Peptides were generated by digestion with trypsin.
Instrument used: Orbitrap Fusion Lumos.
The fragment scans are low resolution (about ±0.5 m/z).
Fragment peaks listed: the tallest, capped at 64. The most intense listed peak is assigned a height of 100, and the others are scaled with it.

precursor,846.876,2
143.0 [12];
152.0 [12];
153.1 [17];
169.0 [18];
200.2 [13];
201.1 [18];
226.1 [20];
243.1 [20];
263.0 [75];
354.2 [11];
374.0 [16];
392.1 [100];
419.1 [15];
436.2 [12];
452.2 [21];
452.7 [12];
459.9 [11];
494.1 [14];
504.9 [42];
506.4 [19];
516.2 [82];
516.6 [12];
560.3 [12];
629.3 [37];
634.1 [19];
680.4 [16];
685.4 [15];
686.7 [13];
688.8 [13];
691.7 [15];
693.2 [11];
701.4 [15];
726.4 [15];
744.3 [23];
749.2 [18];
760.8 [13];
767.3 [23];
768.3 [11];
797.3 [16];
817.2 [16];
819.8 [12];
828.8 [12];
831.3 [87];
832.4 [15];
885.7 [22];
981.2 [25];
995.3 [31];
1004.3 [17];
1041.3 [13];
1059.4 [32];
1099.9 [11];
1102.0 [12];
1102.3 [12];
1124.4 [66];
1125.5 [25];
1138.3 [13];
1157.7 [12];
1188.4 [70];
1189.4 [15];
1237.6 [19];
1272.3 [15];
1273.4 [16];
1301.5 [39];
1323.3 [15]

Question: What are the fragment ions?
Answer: 263.0: b2; 374.0: b3-H2O; 392.1: b3; 419.1: y3; 504.9: b4; 516.2: y4; 629.3: y5; 634.1: b5; 744.3: y6; 749.2: b6; 831.3: y7; 832.4: y7 iso1; 1059.4: y9; 1188.4: y10; 1189.4: y10 iso1; 1301.5: y11

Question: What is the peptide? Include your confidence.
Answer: M[+15.9949]DEIEDLSDLPM[+15.9949]PR
How sure: 99%